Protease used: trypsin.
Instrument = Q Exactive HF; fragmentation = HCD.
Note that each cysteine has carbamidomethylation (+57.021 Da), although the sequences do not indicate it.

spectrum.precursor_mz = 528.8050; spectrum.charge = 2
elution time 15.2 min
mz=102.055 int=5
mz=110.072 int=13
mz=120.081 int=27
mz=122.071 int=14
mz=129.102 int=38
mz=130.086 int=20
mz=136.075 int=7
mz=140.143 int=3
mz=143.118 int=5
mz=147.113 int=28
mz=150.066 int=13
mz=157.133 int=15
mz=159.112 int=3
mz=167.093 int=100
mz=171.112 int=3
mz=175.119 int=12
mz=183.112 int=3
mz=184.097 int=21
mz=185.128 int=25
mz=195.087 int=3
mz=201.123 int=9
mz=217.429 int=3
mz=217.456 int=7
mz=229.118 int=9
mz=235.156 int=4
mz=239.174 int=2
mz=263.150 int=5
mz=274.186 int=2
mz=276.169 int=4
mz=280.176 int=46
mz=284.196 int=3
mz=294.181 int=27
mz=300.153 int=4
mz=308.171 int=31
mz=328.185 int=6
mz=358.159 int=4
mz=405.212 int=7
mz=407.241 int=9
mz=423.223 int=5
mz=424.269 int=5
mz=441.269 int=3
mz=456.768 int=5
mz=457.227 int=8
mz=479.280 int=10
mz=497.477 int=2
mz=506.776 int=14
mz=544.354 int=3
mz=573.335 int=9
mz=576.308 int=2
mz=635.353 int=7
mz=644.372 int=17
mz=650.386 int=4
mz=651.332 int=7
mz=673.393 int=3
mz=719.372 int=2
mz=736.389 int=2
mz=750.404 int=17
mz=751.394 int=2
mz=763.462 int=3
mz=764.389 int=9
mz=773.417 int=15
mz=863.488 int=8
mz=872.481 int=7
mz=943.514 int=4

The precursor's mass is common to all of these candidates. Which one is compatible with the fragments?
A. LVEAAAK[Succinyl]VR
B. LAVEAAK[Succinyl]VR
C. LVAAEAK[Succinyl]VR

Choose B, LAVEAAK[Succinyl]VR. Matched b and y ions per candidate: 5 for A, 9 for B and 6 for C.

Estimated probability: 99%
Matched peaks: 102.06 Imm-E, 157.13 a2, 175.12 y1, 185.13 b2, 274.19 y2, 284.20 b3, 573.34 y4, 644.37 y5, 773.42 y6, 872.48 y7, 943.51 y8